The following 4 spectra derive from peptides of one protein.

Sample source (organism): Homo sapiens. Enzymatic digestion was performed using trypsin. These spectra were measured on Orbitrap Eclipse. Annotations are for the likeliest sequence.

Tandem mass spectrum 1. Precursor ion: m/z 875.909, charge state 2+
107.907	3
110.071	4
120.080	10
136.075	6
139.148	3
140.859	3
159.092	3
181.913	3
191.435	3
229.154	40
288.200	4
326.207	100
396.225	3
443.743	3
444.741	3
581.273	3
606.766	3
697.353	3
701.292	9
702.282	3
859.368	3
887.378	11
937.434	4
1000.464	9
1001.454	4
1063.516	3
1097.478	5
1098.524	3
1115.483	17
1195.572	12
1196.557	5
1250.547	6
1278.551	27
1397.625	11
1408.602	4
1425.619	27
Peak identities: 110.071 immonium H | 120.080 immonium F | 136.075 immonium Y | 159.092 immonium W | 229.154 y2 | 326.207 y3 | 701.292 b6 | 887.378 b7 | 1000.464 b8 | 1097.478 b9-18 | 1115.483 b9 | 1250.547 a10 | 1278.551 b10 | 1397.625 a11 | 1425.619 b11
Assignment: FSEAEHWLDYFPPL - confident

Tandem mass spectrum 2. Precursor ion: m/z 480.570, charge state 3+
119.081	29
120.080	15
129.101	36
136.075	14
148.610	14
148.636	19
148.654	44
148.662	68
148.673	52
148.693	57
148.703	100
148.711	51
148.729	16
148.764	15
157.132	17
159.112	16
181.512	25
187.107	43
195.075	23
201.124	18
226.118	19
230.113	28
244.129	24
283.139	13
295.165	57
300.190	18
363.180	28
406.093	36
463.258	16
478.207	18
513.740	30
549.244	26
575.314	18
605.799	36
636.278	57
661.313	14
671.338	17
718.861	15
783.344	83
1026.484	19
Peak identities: 120.080 immonium F | 230.113 b2 | 283.139 b3-18 | 363.180 y3 | 478.207 y4 | 513.740 y9^2 | 549.244 y5 | 605.799 y11^2 | 636.278 y6 | 661.313 y12-17^2 | 783.344 y7
Assignment: TQAIDKFSADGMR - confident

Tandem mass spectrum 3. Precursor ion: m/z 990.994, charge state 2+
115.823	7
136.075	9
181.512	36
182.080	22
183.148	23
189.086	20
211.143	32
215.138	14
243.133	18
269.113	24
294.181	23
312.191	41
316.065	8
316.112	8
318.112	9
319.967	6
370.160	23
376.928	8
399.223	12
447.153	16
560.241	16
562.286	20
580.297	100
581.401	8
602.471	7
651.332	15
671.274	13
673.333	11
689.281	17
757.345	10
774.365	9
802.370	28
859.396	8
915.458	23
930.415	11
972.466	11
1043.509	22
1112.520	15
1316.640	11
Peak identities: 136.075 immonium Y | 182.080 y1 | 183.148 internal PL-28 | 189.086 internal TS | 211.143 internal PL | 215.138 a2 | 243.133 b2 | 269.113 y2 | 294.181 internal PLT-18 | 312.191 internal PLT | 316.112 internal GEE | 318.112 internal MGE | 370.160 y3 | 399.223 internal PLTS | 447.153 internal MGEE | 560.241 b5 | 562.286 y5-18 | 580.297 y5 | 651.332 y6 | 671.274 b6-18 | 689.281 b6 | 774.365 a7 | 802.370 b7 | 915.458 b8 | 972.466 b9 | 1043.509 b10 | 1112.520 b11-18
Assignment: ELMGEEILGASLSAPLTSY - confident

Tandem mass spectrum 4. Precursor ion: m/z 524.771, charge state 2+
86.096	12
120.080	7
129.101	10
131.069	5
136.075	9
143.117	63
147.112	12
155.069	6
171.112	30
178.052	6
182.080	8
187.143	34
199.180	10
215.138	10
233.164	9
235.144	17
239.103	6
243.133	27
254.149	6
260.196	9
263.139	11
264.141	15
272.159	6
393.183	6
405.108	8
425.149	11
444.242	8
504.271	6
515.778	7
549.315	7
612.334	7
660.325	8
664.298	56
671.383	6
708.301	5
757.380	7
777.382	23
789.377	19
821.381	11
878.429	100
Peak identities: 86.096 immonium L/I | 129.101 y1-18 | 143.117 a2 | 147.112 y1 | 171.112 b2 | 187.143 internal TI-28 | 215.138 internal TI | 243.133 internal EL | 254.149 b3-18 | 260.196 y2 | 272.159 b3 | 405.108 internal C[Carbamidomethyl]DE | 504.271 y4 | 664.298 y5 | 777.382 y6 | 878.429 y7
Assignment: AVTIC[Carbamidomethyl]DELK - confident

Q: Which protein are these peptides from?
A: Leucine--tRNA ligase, cytoplasmic (LARS1, Q9P2J5).

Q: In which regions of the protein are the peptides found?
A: FSEAEHWLDYFPPL (174-187), ELMGEEILGASLSAPLTSY (351-369), AVTICDELK (442-450), TQAIDKFSADGMR (728-740).

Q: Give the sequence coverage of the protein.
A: 5% of the protein: 55 of 1176 residues.